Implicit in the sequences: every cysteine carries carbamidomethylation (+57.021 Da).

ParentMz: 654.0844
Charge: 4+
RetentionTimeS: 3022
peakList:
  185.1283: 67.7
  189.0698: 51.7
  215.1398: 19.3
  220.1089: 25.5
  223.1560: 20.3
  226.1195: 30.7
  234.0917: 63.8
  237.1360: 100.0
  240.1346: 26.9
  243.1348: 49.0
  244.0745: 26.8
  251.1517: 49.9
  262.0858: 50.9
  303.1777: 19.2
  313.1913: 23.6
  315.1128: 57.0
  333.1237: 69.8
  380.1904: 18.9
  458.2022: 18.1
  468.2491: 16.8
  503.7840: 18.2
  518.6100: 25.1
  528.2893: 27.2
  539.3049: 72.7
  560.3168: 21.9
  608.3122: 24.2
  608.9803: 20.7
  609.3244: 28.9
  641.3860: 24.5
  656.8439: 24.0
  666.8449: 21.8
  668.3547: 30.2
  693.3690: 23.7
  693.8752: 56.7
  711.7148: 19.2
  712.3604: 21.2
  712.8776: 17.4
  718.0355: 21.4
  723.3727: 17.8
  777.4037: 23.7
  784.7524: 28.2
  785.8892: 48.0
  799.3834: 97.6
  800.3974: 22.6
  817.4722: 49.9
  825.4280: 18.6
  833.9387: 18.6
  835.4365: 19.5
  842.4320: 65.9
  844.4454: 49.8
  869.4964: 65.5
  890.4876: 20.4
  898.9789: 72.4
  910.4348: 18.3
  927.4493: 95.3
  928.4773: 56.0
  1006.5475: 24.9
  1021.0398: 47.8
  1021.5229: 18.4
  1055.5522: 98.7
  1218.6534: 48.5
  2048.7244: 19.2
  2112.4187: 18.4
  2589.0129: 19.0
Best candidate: CTALQDKLLEEEKKQMEHVQR - 0.99
Modifications: only the fixed ones
Formula: C109H185N33O37S2
Backbone bonds with an ion: 13 of 20
Source protein: THO complex subunit 2 (THOC2, Q8NI27)
Residues: 931-951
Residues whose order the peaks leave open: C1-T2, Q5-K7, E12-K13, H18-V19, Q20-R21
Interpreted peaks:
303.1777 → y2
539.3049 → y4
668.3547 → y5
799.3834 → y6
927.4493 → y7
1055.5522 → y8
656.8439 → y10^2
785.8892 → y12^2
842.4320 → y13^2
898.9789 → y14^2
723.3727 → y17^3
784.7524 → y19^3
262.0858 → b2
333.1237 → b3
910.4348 → y7-17
712.3604 → y11-18^2
244.0745 → b2-18
315.1128 → b3-18
835.4365 → b14-17^2
234.0917 → a2
185.1283 → int(AL)
215.1398 → int(LE-28)
237.1360 → int(HV)
243.1348 → int(LE)

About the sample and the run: Species of origin: Homo sapiens. Sample details: material: cultured colon cancer cells; method: Q Exactive LC-MS/MS. Proteolysis: trypsin. Fragmentation by HCD.